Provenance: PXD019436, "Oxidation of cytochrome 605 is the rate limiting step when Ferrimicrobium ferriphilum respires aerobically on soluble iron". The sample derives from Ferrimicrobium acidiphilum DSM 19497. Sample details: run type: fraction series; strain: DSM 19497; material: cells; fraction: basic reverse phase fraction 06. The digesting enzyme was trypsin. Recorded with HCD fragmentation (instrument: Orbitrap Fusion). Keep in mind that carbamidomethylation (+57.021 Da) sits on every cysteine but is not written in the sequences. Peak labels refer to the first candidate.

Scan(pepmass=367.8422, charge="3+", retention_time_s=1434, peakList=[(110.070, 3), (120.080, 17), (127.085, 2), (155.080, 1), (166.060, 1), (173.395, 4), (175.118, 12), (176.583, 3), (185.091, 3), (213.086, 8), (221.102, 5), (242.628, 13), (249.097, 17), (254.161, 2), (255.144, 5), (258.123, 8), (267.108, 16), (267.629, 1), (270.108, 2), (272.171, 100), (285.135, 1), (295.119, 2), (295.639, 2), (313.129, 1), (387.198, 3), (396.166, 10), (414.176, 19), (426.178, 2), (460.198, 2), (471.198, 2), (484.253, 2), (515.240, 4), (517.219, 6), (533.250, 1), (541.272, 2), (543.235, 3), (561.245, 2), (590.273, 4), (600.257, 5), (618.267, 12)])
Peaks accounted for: Imm-H 110.070, Imm-F 120.080, int. GP-28 127.085, int. GP 155.080, y1 175.118, int. PD-28 185.091, int. PD 213.086, y4^2 242.628, b2-18 249.097, y2-18 254.161, y2-17 255.144, b2 267.108, int. GPD 270.108, y2 272.171, int. HF 285.135, y3 387.198, b3-18 396.166, b3 414.176, y4 484.253, a4 533.250, y5 541.272, b4-18 543.235, b4 561.245, a5 590.273, b5-18 600.257, b5 618.267
Peptide: EHFFGPDPR
Reliability: 0.99
Elemental formula: C51H68N14O14 | Mass error: +0.8 ppm | Share of listed intensity explained: 86% | From protein: Pyruvate dehydrogenase E1 component (aceE, A0A0D8FY29) | Neutral mass: 1100.505 Da | Order not fixed by the main ion series: E1-H2